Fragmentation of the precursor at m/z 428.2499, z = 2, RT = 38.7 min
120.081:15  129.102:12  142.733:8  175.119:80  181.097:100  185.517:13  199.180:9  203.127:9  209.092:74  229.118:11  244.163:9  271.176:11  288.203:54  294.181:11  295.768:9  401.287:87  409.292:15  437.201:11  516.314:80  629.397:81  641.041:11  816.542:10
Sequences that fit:
1. EPLDLIR: very high
Molecular formula: C38H66N10O12
Monoisotopic mass: 854.4862 Da
Mass error: -1.1 ppm
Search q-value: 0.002
Observed mass: 854.485 Da
Order taken from the database: E1-P2
Ion assignments: 401.287 is y3+; 629.397 is y5+; 175.119 is y1+; 516.314 is y4+; 209.092 is b2-H2O+; 288.203 is y2+; 271.176 is y2-NH3+; 437.201 is b4-H2O+; 229.118 is internal-LD

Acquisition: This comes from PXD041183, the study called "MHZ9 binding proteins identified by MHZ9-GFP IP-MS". The origin of the sample is Oryza sativa. Conditions of this sample: material: etiolated seedlings; treatment: ethylene; dose: 10 μL/L; time: 8 h ethylene, 2-day-old seedlings; extract: GFP-Trap immunoprecipitation. The protein sample was treated with trypsin for digestion. Acquisition instrument: Q Exactive.